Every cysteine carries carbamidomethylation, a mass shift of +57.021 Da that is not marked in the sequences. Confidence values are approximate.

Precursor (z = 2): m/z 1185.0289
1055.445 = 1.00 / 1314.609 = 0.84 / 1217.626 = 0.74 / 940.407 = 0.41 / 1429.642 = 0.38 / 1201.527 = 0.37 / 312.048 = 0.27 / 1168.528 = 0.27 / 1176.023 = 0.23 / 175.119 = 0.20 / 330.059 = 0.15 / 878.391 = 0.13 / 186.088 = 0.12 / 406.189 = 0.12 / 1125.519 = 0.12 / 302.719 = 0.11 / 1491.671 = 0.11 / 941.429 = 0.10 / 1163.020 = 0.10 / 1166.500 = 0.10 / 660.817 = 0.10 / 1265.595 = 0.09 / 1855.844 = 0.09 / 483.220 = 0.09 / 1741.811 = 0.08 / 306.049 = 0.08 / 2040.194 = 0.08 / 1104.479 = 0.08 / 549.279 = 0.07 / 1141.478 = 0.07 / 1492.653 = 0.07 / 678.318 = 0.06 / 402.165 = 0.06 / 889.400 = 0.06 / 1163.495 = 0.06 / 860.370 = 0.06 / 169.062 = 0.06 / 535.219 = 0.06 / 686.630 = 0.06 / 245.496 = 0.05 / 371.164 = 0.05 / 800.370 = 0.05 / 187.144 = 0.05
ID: AYTGREFDDLPPEQQSEACR - 90%
Mods: only the fixed ones; Elemental formula: C99H149N29O37S; Theoretical neutral mass: 2368.0390 Da; Mass error: +1.8 ppm; Bonds covered: 9 of 19; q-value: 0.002; Taxon: Caenorhabditis elegans; Order not shown by the fragments: A1-R5, F7-D8, P12-E13, Q14-E17, A18-C19
Identified fragments: 175.12 y1 | 406.19 y3 | 878.39 y7 | 1104.48 y9 | 1201.53 y10 | 1314.61 y11 | 1429.64 y12 | 549.28 b5 | 678.32 b6 | 940.41 b8 | 1055.45 b9 | 1168.53 b10 | 1265.60 b11 | 1491.67 b13 | 860.37 y7-H2O | 1176.02 precursor-H2O²⁺ | 483.22 int(PEQQ)

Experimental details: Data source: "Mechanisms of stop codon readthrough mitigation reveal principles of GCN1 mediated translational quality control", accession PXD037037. Organisms in this study: Caenorhabditis elegans and Homo sapiens. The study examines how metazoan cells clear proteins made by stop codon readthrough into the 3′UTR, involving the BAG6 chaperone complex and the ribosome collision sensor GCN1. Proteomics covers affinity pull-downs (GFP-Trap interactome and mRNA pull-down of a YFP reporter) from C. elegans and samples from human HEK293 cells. The protein sample was treated with trypsin for digestion. The instrument in this experiment was Q Exactive HF; ions were fragmented by HCD.